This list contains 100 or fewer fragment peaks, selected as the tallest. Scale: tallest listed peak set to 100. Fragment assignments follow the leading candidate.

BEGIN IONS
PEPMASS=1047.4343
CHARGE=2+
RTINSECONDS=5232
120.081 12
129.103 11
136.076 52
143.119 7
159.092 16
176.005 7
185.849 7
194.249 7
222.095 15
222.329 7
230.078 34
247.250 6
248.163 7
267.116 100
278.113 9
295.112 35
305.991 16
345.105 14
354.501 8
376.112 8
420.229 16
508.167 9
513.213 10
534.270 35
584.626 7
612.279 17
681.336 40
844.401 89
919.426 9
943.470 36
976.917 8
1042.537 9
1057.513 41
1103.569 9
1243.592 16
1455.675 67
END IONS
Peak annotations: 420.229 y3 +C[+57.0215]LK, 534.270 y4 +N, 681.336 y5 +F, 844.401 y6 +Y, 943.470 y7 +V, 1057.513 y8 +N, 1243.592 y9 +W, 1455.675 y11 +PD, 295.112 b2 +MY, 129.103 y1-H2O, 267.116 a2, 230.078 int ND, 278.113 int YN, 345.105 int NDD, 508.167 int YNDD, 513.213 int PDWN, 612.279 int PDWNV, 120.081 imm F, 136.076 imm Y, 159.092 imm W
Putative IDs:
  MYNDDPDWNVYFNC[+57.0215]LK, probability 0.90
Modifications: carbamidomethylation on C14
Elemental formula: C94H128N22O29S2
Precursor mass error: -5.7 ppm
Matched intensity: 83%
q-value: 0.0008
Source protein: Peptidase, M16 family (CD630_26600, Q182Z3)
Location: 146-161
Order not shown by the fragments: M1-Y2, N3-D5, P6-D7, C14-K16

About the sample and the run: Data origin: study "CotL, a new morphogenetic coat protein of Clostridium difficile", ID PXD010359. In terms of species, the sample is from Clostridioides difficile 630. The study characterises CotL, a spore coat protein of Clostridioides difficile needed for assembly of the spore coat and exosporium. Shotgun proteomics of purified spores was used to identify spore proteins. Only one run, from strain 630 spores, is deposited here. Protease: trypsin. Acquisition details: instrument Q Exactive HF, fragmentation HCD.